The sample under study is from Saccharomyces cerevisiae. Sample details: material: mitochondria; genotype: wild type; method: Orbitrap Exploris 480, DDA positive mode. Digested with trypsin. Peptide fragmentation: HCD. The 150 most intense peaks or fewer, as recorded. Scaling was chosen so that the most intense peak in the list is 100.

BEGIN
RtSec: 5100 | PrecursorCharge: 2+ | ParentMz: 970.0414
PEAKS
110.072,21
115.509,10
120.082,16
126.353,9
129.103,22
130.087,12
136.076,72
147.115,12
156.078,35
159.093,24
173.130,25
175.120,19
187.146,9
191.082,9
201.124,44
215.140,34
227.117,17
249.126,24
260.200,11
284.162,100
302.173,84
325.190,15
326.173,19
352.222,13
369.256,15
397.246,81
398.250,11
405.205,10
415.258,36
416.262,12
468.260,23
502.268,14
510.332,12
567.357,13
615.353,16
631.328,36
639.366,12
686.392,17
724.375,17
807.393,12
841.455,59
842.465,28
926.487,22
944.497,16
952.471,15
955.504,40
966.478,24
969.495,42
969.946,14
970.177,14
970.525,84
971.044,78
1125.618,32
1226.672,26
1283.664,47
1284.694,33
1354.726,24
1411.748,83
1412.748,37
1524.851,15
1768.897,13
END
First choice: SITLLGAGTGINPLYQLAH
Confidence: secure
Modifications: none
Molecular formula: C88H143N23O26
Monoisotopic mass: 1938.0575 Da
Precursor mass error: +5.6 ppm
Matched intensity: 64%
Cleavages seen: 14 of 18
Protein: NADH-cytochrome b5 reductase 2 (MCR1, P36060)
Taxon: Saccharomyces cerevisiae
Observed mass: 1938.068 Da
Termini: one end was not made by the enzyme
Order taken from the database: S1-I2, G10-I11, P13-L14, Q16-L17
Explained peaks: 156.078 [y1 +H]; 227.117 [y2 +A]; 468.260 [y4 +QL]; 631.328 [y5 +Y]; 841.455 [y7 +PL]; 955.504 [y8 +N]; 1125.618 [y10 +GI]; 1226.672 [y11 +T]; 1283.664 [y12 +G]; 1354.726 [y13 +A]; 1411.748 [y14 +G]; 1524.851 [y15 +L]; 201.124 [b2 +SI]; 302.173 [b3 +T]; 415.258 [b4 +L]; 284.162 [b3-H2O]; 397.246 [b4-H2O]; 510.332 [b5-H2O]; 567.357 [b6-H2O]; 173.130 [a2]; 187.146 [int IT-CO]; 215.140 [int IT]; 325.190 [int INP]; 502.268 [int PLYQ]; 615.353 [int PLYQL]; 686.392 [int PLYQLA]; 110.072 [immonium H]; 136.076 [immonium Y]; 398.250 [b4-H2O M+1]; 416.262 [b4 M+1]; 842.465 [y7 M+1]; 1412.748 [y14 M+1]